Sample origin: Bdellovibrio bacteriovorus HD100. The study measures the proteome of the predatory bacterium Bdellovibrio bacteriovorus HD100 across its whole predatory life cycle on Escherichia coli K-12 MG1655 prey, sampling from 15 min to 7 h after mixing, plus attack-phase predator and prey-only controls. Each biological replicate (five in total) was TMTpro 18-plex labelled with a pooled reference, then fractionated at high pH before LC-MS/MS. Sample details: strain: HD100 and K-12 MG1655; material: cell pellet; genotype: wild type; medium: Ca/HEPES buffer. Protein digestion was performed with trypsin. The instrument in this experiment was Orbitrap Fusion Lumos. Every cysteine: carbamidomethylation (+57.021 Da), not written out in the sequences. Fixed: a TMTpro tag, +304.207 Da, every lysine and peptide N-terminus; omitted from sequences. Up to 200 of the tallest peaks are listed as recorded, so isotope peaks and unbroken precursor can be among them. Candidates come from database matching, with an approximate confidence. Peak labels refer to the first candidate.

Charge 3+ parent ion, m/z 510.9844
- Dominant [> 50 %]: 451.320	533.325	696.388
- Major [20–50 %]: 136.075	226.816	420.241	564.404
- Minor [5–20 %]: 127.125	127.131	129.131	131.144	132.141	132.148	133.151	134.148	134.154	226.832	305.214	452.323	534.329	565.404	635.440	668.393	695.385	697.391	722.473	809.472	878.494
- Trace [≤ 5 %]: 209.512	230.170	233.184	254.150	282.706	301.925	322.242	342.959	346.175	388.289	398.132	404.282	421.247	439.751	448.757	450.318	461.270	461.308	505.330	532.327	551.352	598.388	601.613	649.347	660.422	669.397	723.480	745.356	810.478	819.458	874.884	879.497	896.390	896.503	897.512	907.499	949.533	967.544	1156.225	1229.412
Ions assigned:
m/z 451.320: y(1)
m/z 564.404: y(2)
m/z 282.706: y(2)^2
m/z 635.440: y(3)
m/z 722.473: y(4)
m/z 420.241: b(1)
m/z 533.325: b(2)
m/z 696.388: b(3)
m/z 809.472: b(4)
m/z 896.503: b(5)
m/z 967.544: b(6)
m/z 878.494: b(5)-H2O
m/z 949.533: b(6)-H2O
m/z 505.330: a(2)
m/z 668.393: a(3)
m/z 136.075: imm. Y
m/z 305.214: cleaved tag
m/z 127.125: reporter ion
m/z 127.131: reporter ion
m/z 129.131: reporter ion
m/z 131.144: reporter ion
m/z 132.141: reporter ion
m/z 132.148: reporter ion
m/z 133.151: reporter ion
m/z 134.148: reporter ion
m/z 134.154: reporter ion
m/z 421.247: b(1)+i
m/z 452.323: y(1)+i
m/z 534.329: b(2)+i
m/z 565.404: y(2)+i
m/z 669.397: a(3)+i
m/z 697.391: b(3)+i
m/z 723.480: y(4)+i
m/z 810.478: b(4)+i
m/z 879.497: b(5)-H2O+i
m/z 897.512: b(5)+i
Putative peptide: DLYLSALK (confidence 99%)
Chemical formula: C59[13C]14H121N11[15N]4O19
Theoretical neutral mass: 1529.9314 Da
Error: -0.0 ppm
Share of listed intensity explained: 85%
Bonds covered: 7 of 7
From protein: Putative dehydrogenase (Bd3161, Q6MIJ5)
Organism: Bdellovibrio bacteriovorus
Neutral mass: 1529.931 Da